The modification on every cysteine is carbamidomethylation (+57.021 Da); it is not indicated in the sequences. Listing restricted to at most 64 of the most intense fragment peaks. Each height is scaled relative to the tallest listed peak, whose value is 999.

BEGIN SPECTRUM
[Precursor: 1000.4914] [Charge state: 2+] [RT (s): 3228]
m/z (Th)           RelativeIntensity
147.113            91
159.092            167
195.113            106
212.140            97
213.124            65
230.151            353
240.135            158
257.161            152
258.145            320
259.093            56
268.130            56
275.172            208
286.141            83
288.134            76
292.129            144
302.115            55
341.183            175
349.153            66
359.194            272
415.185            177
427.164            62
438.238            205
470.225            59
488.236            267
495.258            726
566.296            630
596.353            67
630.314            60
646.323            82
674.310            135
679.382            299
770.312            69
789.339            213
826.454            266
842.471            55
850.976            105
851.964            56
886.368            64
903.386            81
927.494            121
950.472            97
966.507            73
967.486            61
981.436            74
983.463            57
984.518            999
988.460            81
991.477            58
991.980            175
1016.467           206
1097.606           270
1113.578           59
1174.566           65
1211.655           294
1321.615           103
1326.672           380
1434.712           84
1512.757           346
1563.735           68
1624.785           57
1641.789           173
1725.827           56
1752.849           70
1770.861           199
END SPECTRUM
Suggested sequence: TKEEWDNIGTFLAGYQK - secure, 99%
Mods: none; Molecular formula: C91H134N22O29; Precursor error: -0.2 ppm; Share of listed intensity explained: 85%; Bonds covered: 15 of 16; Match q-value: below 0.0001; Protein match: Uncharacterized protein (FUG_LOCUS122077, A0A4U9F712); Species: Gibberella zeae; Neutral mass: 1998.968 Da
Peak identities: 147.113: y1, 275.172: y2, 438.238: y3, 495.258: y4, 566.296: y5, 679.382: y6, 826.454: y7, 927.494: y8, 984.518: y9, 1097.606: y10, 1211.655: y11, 1326.672: y12, 1512.757: y13, 1641.789: y14, 1770.861: y15, 230.151: b2, 359.194: b3, 488.236: b4, 674.310: b5, 789.339: b6, 903.386: b7, 1016.467: b8, 1321.615: b11, 1434.712: b12, 1725.827: b15, 257.161: y2-H2O, 258.145: y2-NH3, 966.507: y9-H2O, 967.486: y9-NH3, 1624.785: y14-NH3, 1752.849: y15-H2O, 212.140: b2-H2O, 213.124: b2-NH3, 341.183: b3-H2O, 470.225: b4-H2O, 886.368: b7-NH3, 646.323: a5, 991.477: prec-H2O 2+, 991.980: prec-NH3 2+, 259.093: int EE, 292.129: int YQ, 302.115: int WD, 349.153: int GYQ, 159.092: imm. W

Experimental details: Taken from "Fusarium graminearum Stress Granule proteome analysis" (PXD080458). Taxonomy: Fusarium graminearum. The sample: extract: stress granule-enriched fraction. Digest: trypsin. Spectra from Q Exactive.